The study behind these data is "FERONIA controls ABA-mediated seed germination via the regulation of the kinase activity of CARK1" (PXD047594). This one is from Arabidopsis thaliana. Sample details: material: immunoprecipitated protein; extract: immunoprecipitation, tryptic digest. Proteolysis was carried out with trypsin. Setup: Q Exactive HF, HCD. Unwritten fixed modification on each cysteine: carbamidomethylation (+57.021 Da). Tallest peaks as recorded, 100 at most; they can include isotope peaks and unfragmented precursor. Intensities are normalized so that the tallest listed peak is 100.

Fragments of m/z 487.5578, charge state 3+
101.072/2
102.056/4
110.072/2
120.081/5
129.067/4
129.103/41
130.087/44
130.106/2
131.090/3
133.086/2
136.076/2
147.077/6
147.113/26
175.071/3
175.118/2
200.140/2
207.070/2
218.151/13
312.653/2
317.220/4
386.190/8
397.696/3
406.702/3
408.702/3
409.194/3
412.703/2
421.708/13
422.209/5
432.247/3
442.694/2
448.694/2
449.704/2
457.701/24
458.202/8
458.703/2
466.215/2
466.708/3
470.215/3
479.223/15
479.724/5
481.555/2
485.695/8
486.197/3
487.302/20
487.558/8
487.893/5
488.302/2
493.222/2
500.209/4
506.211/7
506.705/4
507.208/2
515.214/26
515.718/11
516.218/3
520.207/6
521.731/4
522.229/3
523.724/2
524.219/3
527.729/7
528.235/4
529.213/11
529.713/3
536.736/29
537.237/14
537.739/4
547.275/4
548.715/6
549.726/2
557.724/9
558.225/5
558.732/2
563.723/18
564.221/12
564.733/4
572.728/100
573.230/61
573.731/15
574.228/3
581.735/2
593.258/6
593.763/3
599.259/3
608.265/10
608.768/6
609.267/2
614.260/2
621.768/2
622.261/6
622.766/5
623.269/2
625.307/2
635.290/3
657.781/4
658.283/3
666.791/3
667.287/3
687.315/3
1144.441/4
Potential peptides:
1. SSNVLLFDDDVAK plus a calcium ion in place of two protons (+37.947 Da), site not determined: 90%
Precursor neutral mass: 1459.652 Da
Ion assignments:
mz,ion
120.081,immonium F
129.103,y1-18
130.087,y1-17
130.106,y1-18 13C
131.090,y1-17 13C
147.077,a2
147.113,y1
175.071,b2
200.140,y2-18
218.151,y2
317.220,y3
432.247,y4
481.555,precursor-18(3+)
487.558,precursor(3+)
487.893,precursor(3+) 13C
547.275,y5
635.290,y11-17(2+)
687.315,y12(2+)
1144.441,b10